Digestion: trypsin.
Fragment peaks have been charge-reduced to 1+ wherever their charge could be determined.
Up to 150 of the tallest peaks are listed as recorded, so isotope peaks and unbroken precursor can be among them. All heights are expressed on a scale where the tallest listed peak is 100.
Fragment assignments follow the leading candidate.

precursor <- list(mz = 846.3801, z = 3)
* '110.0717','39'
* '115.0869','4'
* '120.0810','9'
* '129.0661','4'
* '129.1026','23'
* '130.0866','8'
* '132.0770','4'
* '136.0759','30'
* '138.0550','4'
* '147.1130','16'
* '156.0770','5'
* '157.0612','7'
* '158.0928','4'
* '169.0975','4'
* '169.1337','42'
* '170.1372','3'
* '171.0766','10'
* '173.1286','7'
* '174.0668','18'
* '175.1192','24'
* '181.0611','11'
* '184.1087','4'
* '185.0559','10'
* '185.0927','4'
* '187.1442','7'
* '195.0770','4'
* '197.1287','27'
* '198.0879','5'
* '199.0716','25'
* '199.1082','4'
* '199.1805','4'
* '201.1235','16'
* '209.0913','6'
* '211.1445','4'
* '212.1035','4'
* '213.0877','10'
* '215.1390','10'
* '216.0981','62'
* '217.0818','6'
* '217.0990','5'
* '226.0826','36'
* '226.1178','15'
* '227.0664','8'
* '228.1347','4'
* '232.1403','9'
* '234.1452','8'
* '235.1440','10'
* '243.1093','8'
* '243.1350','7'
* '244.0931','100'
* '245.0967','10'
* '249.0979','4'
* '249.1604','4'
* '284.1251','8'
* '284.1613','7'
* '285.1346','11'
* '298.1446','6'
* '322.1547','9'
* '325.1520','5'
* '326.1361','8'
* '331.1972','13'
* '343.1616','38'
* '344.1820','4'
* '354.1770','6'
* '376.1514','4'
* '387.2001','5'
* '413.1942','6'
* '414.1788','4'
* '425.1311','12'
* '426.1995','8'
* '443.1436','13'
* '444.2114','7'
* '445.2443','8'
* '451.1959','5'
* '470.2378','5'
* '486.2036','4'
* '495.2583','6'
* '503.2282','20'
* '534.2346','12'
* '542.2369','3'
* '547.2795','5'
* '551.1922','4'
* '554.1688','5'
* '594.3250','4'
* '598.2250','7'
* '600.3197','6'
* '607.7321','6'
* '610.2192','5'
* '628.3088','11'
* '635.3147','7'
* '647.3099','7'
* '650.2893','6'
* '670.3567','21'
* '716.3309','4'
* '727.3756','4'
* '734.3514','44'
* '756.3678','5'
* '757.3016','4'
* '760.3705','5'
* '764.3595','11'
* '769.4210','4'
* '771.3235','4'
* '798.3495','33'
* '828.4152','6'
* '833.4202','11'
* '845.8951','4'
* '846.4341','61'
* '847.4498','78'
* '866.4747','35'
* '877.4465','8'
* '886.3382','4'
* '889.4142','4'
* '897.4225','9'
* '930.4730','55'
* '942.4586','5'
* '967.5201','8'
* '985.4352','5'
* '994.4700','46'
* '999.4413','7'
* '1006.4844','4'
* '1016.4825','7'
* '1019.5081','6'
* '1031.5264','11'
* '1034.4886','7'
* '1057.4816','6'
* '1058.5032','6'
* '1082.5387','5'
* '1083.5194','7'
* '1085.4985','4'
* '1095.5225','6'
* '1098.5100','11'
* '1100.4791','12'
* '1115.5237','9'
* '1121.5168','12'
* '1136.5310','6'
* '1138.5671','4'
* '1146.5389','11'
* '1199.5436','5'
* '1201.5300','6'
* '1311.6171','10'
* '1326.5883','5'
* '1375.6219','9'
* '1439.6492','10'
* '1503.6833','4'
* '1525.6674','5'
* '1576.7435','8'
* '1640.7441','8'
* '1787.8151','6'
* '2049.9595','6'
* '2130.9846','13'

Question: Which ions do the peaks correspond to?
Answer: 110.0717 imm H, 120.0810 imm F, 158.0928 y1-NH3, 175.1192 y1, 216.0981 a2, 217.0990 a2 13C, 226.0826 b2-H2O, 227.0664 b2-NH3, 244.0931 b2, 245.0967 b2 13C, 284.1613 internal-PVS, 322.1547 y2, 325.1520 b3-H2O, 326.1361 b3-NH3, 343.1616 b3, 344.1820 internal-TLE, 387.2001 y3-CH4SO, 413.1942 internal-FHQ, 414.1788 internal-EFH, 426.1995 b4-H2O, 444.2114 b4, 451.1959 y3, 534.2346 y4-CH4SO, 542.2369 internal-EFHQ, 598.2250 y4, 734.3514 y6-CH4SO, 798.3495 y6, 833.4202 b7, 897.4225 y7, 930.4730 y8-CH4SO, 994.4700 y8, 1031.5264 y9-CH4SO, 1095.5225 y9, 1098.5100 b9, 1375.6219 y12-CH4SO, 1503.6833 y13-CH4SO, 1525.6674 b13-H2O, 1640.7441 b14, 1787.8151 y15-CH4SO, 2130.9846 y18-CH4SO

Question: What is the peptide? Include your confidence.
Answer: NEVTLEFHQNDDTPVSLM[+15.9949]EM[+15.9949]R (prob. 99%)